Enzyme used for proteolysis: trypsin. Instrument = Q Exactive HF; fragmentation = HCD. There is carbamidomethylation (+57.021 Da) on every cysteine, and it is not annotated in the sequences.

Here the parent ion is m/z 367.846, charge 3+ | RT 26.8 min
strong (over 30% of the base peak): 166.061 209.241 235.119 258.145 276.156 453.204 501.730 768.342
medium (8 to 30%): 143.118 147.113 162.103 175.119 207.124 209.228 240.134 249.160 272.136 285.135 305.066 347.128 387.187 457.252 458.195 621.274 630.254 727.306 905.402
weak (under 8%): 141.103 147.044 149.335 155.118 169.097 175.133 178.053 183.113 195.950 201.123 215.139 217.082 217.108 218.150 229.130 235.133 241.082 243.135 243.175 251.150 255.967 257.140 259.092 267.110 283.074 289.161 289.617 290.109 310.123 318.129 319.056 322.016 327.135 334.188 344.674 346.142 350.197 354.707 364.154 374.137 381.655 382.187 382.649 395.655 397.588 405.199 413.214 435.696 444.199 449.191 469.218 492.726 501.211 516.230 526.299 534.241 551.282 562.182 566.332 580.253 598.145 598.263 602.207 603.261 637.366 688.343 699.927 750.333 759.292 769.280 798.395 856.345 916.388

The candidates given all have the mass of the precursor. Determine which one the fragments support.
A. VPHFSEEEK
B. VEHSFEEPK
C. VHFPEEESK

A fits best. For the b and y ions, the match counts are 10 for A, 3 for B and 3 for C.

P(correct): 0.99
Ions assigned:
y1	147.11
y2	276.16
y3	405.20
y4	534.24
y5	621.27
y6	768.34
y7	905.40
y7(2+)	453.20
y8(2+)	501.73
b3	334.19
y2-18	258.15
y3-18	387.19
y4-18	516.23
y5-18	603.26
y6-18	750.33
y7-18(2+)	444.20
y8-18(2+)	492.73
internal FSE-18	346.14
internal FSE	364.15
internal PHF	382.19
internal PHFS	469.22
internal HFSE	501.21
internal PHFSE	598.26
internal PHFSEE	727.31